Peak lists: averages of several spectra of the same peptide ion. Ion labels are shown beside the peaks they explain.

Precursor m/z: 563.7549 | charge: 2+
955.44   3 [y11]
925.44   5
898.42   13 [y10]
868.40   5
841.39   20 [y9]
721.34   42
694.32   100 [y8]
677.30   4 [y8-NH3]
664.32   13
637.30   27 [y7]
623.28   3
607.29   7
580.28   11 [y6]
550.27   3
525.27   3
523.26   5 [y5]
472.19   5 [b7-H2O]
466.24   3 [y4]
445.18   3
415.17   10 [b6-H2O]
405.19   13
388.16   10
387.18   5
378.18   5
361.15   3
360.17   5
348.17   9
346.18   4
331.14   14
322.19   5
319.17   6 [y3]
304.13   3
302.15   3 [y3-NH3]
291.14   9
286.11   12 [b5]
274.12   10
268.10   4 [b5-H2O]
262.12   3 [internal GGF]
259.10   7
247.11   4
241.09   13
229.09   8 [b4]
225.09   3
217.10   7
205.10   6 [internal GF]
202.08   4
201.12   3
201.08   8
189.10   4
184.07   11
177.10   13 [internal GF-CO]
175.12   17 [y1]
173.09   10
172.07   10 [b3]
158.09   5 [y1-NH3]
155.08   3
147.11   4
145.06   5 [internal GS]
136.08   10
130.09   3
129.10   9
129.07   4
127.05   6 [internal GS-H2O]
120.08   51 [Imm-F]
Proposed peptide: GGGGGFGGGGFGSR [confident]
Modified residues: none
Share of listed intensity explained: 54%
Bond coverage: 10 of 13
Source protein: Keratin, type II cytoskeletal 2 epidermal (KRT2, P35908)
Protein's organism: Homo sapiens
Order not fixed by the main ion series: G12-S13

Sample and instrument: The sample comes from Homo sapiens. Fragmented using HCD.